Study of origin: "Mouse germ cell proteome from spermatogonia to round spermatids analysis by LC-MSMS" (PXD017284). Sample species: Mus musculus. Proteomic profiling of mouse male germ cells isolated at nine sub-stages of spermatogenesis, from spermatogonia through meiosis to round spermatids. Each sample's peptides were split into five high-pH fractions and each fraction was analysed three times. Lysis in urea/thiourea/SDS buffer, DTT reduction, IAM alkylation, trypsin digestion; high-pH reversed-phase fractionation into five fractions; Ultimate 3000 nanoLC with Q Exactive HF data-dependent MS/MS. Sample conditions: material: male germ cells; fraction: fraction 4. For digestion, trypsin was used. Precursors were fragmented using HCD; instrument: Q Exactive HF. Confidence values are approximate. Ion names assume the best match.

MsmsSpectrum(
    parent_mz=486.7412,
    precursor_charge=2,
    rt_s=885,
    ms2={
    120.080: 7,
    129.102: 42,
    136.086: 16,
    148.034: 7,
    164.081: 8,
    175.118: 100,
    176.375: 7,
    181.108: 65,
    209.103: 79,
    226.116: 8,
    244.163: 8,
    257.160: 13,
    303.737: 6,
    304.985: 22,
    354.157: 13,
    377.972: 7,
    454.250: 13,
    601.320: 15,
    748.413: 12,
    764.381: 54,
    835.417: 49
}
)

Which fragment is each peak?
120.080 -> imm F | 175.118 -> y1 | 181.108 -> a2 | 209.103 -> b2 | 354.157 -> b3-H2O | 454.250 -> y4 | 601.320 -> y5 | 764.381 -> y6 | 835.417 -> y7

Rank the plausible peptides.
HAYFAHAR [0.99]

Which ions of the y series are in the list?
y1, y4, y5, y6 and y7.

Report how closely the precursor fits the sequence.
Calculation gives m/z 486.7436, hence an error of -4.9 ppm.

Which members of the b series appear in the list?
b2.

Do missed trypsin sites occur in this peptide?
No.